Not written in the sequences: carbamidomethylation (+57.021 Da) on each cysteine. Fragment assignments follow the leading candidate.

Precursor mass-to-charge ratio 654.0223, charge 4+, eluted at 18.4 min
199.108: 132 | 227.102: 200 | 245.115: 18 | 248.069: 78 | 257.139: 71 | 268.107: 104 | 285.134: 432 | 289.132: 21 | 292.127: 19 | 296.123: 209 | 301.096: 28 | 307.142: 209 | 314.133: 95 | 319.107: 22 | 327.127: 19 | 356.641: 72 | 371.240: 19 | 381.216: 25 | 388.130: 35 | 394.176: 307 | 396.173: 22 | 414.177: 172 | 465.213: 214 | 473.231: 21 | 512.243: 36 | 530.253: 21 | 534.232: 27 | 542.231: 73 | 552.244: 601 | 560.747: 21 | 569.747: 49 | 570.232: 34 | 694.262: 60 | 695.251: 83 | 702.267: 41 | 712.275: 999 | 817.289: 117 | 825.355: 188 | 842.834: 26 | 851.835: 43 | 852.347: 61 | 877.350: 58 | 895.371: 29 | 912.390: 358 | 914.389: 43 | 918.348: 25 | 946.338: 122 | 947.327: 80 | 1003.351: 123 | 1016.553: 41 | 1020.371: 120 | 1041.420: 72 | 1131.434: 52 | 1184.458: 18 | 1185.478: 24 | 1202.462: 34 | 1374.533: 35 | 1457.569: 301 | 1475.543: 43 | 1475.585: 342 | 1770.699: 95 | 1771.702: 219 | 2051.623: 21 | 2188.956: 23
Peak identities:
307.142 y2 +CK
394.176 y3 +S
465.213 y4 +A
552.244 y5 +S
712.275 y6 +C
356.641 y6^2
825.355 y7 +L
912.390 y8 +S
1041.420 y9 +E
569.747 y10^2 +P
285.134 b2 +FH
414.177 b3 +E
542.231 b4 +Q
702.267 b5 +C
817.289 b6 +D
946.338 b7 +E
1003.351 b8 +G
1374.533 b12
1475.585 b13 +T
289.132 y2-H2O
534.232 y5-H2O
694.262 y6-H2O
695.251 y6-NH3
895.371 y8-NH3
560.747 y10-H2O^2
1457.569 b13-H2O
842.834 b15-NH3^2
1770.699 b16-H2O
1771.702 b16-NH3
257.139 a2
199.108 int(TP)
227.102 int(PE)
248.069 int(CS)
296.123 int(PES-H2O)
301.096 int(CSA-H2O)
314.133 int(PES)
319.107 int(CSA)
Peptide: FHEQCDEGKAN[+0.9840]GTPESLCSASCK
Confidence: 95%
Modifications: deamidation on N11
Chemical formula: C104H161N31O42S3
Monoisotopic mass: 2612.0578 Da
Precursor error: +0.9 ppm
Intensity explained: 86%
Cleavages seen: 17 of 22
Protein: Uncharacterized protein (SMACR_06410, A0A8S8ZJS9)
Residues: 266-288
Species: Sordaria macrospora
Precursor neutral mass: 2612.060 Da

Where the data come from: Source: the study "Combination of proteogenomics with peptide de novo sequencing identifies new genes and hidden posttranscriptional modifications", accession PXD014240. This sample is of Sordaria macrospora origin. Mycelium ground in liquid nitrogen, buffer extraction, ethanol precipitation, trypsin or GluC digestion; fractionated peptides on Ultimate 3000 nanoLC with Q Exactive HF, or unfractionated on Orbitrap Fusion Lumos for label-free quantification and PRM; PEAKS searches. Recorded for this sample: strain: R19027 (wild type); genotype: wild type; genome: PRJNA391581; material: mycelium; time: 7 days; medium: BMM liquid medium; method: trypsin digestion, pH 8. Proteins were cut into peptides with trypsin.